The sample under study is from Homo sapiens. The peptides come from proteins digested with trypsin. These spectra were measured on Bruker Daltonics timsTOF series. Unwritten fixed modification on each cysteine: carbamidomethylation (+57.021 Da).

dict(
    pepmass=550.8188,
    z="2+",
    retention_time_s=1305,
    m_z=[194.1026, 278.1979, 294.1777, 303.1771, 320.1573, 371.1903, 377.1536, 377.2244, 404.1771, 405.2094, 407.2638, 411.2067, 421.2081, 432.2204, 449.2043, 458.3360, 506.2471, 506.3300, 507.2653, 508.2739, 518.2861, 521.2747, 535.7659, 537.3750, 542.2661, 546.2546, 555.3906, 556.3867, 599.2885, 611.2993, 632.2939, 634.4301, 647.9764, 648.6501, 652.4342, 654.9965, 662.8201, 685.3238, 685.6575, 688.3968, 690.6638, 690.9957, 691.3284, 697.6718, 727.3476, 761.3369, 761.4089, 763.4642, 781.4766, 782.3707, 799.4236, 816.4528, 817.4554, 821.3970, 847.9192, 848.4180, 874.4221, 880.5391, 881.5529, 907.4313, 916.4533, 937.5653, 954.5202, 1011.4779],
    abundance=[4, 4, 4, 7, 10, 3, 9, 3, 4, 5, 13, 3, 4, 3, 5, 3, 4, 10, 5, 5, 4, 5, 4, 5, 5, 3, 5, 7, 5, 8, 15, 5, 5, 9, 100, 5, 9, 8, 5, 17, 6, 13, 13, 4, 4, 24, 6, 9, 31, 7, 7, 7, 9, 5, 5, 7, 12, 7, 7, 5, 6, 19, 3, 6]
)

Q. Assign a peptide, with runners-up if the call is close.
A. YGVEPPVLVK
Chance of being right: 0.99

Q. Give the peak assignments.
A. y5 2+ (278.20), PPV internal (294.18), b3 (320.16), PPVL internal (407.26), a4 (421.21), b4 (449.20), y4 (458.34), PPVLV internal (506.33), b5 (546.25), y5 (555.39), y6 (652.43), y7-H2O (763.46), y7 (781.48), y8 (880.54), y9 (937.57), b9 (954.52)
Probable co-eluting peptide: LQQHIQELEAHLEAEEGAR [z=4] - y3 (303.18), y4 (432.22), b4 (507.27), y6 (632.29), y7 (761.34), y8 (874.42), y9 (1011.48)